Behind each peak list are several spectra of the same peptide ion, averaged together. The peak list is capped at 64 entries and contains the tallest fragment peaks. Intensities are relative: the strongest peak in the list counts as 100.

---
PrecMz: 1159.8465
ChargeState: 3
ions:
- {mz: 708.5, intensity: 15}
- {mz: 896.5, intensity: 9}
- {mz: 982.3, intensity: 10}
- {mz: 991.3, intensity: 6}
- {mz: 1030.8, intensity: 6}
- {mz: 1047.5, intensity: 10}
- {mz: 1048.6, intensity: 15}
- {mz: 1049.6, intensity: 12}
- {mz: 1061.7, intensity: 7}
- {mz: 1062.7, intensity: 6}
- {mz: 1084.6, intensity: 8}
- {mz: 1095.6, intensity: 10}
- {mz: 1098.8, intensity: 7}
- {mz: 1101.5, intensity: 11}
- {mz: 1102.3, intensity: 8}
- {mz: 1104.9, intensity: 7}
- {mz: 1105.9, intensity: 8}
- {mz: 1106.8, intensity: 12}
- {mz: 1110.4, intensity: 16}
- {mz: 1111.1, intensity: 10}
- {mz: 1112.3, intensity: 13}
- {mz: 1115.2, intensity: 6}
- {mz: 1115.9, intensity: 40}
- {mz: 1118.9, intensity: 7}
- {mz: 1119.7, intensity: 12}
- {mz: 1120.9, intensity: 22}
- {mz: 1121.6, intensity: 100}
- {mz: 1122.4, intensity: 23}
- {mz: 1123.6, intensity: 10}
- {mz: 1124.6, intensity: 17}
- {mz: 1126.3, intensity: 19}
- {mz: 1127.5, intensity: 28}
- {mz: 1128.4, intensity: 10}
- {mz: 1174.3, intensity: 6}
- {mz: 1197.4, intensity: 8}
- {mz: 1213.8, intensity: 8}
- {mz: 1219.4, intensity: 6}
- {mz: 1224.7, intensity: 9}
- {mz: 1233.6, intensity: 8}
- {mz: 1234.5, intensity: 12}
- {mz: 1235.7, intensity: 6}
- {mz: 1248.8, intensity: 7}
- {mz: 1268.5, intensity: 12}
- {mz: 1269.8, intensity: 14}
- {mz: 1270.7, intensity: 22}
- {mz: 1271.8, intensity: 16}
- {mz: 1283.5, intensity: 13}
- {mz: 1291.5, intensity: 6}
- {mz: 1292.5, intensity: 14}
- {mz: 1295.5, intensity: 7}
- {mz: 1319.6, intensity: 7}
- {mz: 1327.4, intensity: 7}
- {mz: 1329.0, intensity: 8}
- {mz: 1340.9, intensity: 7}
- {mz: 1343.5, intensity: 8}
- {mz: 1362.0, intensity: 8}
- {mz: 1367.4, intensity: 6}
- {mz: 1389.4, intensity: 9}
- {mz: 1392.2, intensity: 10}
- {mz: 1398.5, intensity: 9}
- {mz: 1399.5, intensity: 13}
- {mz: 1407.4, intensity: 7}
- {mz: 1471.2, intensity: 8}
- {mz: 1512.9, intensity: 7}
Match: LPNEIETVNEEMPVEDETLTEQIS[Phospho]SEHER
How sure: 0.40
Competing matches: LPNEIETVNEEMPVEDETLTEQISS[Phospho]EHER - 0.40; LPNEIETVNEEMPVEDETLT[Phospho]EQISSEHER - 0.10
Annotation (best match): 1295.5 = y10, 1105.9 = y18 2+, 1234.5 = y20 2+, 1291.5 = y21 2+, 1512.9 = y25 2+, 896.5 = b8, 1268.5 = b11, 1399.5 = b12, 1047.5 = y8-H2O, 1197.4 = y10-H3PO4, 1407.4 = y24-H3PO4 2+, 1127.5 = p-H3PO4 3+

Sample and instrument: The origin of the sample is Plasmodium falciparum. Ion dissociation was performed by CID. Low-resolution MS/MS; allow 0.5 m/z on fragment masses.